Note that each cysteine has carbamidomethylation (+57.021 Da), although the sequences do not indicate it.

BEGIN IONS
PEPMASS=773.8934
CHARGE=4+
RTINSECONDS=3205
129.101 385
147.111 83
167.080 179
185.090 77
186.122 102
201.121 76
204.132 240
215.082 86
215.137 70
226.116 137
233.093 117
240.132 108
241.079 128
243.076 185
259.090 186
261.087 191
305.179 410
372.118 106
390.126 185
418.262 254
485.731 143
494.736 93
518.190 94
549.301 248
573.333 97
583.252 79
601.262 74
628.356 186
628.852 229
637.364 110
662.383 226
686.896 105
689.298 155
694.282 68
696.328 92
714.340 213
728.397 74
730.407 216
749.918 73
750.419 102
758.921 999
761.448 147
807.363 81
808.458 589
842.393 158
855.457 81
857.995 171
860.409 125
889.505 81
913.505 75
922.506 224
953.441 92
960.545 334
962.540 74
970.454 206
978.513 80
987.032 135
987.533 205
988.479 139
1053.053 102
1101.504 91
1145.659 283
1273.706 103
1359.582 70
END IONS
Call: EMEKTLQQMEEVVGSVQGKAQVLMLTGK at M+1, 90%
Formula: C131H227N35O44S3; Matched intensity: 86%; Backbone bonds with an ion: 22 of 27; Source protein: Tetratricopeptide repeat protein 5 (TTC5, Q8N0Z6); Location: 49-76; Order not shown by the fragments: E1-M2, K4-Q7, G18-K19
What each peak is:
147.111 → y1
204.132 → y2
305.179 → y3
418.262 → y4
549.301 → y5
662.383 → y6
761.448 → y7
889.505 → y8
960.545 → y9
1145.659 → y11
573.333 → y11^2
1273.706 → y12
637.364 → y12^2
686.896 → y13^2
730.407 → y14^2
758.921 → y15^2
808.458 → y16^2
857.995 → y17^2
922.506 → y18^2
987.032 → y19^2
261.087 → b2
390.126 → b3
860.409 → b7
494.736 → b8^2
689.298 → b11^2
129.101 → y1-H2O
186.122 → y2-H2O
201.121 → y4-NH3^2
628.356 → y12-H2O^2
628.852 → y12-NH3^2
749.918 → y15-H2O^2
913.505 → y18-H2O^2
978.513 → y19-NH3^2
243.076 → b2-H2O
372.118 → b3-H2O
601.262 → b5-H2O
714.340 → b6-H2O
842.393 → b7-H2O
970.454 → b8-H2O
485.731 → b8-H2O^2
1101.504 → b9-H2O
1359.582 → b11-H2O
233.093 → a2
215.137 → int(TL)
241.079 → int(EE-H2O)
259.090 → int(EE)
518.190 → int(QMEE)
750.419 → y15-H2O^2 13C
987.533 → y19^2 13C

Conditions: The sample is from Homo sapiens. Digestion: trypsin. These are HCD spectra.